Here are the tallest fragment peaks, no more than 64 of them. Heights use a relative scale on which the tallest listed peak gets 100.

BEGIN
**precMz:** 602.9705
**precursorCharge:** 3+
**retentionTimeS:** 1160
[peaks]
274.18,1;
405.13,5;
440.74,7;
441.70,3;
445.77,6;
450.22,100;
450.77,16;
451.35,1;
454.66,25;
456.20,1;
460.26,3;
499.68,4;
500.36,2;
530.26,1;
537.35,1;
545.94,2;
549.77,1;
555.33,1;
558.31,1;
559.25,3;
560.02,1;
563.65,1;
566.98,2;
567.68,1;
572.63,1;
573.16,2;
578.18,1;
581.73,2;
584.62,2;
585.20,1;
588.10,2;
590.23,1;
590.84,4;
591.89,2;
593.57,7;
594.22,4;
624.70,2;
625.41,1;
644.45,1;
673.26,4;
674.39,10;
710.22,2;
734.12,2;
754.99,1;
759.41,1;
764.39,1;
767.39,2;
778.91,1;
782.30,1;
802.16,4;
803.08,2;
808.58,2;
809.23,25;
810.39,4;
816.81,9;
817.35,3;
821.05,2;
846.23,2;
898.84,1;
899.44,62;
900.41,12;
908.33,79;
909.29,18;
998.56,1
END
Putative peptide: IHQESDVVPENVDAVR (confidence 0.99)
Calculated monoisotopic mass: 1805.8908 Da
Mass error: -0.6 ppm
Intensity explained: 79%
Cleavages seen: 8 of 15
Protein: Glyceraldehyde-3-phosphate dehydrogenase (gap, Q9HSS7)
Location: 299-314
Taxon: Halobacterium salinarum
Observed mass: 1805.890 Da
Peptide ends: one end was not made by the enzyme
Fragment matches: {"460.26": "y4", "559.25": "y5", "673.26": "y6", "802.16": "y7", "899.44": "y8", "450.22": "y8^2+", "499.68": "y9^2+", "710.22": "b6", "809.23": "b7", "405.13": "b7^2+", "908.33": "b8", "454.66": "b8^2+", "674.39": "b12^2+", "816.81": "b15^2+", "445.77": "b8-H2O^2+", "803.08": "y7 M+1", "810.39": "b7 M+1", "900.41": "y8 M+1", "909.29": "b8 M+1"}

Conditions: The study's record names Halobacterium salinarum and Homo sapiens. The study monitors systematic precursor mass shifts in high-resolution LC-MS/MS proteomics data, using tryptic digests of Halobacterium salinarum NRC-1 lysates, including a gas vesicle-depleted lysate, and human lung adenocarcinoma cell line lysates. This run is a gas vesicle-depleted lysate of H. salinarum NRC-1. Experimental condition: strain: NRC-1; material: gas vesicle-depleted cell lysate; medium: complex Halobacterium medium with trace metals (CM+). Cleaved with trypsin. The mass spectrometer used was LTQ Orbitrap, with CID as the fragmentation method. Low-resolution MS/MS; allow 0.5 m/z on fragment masses.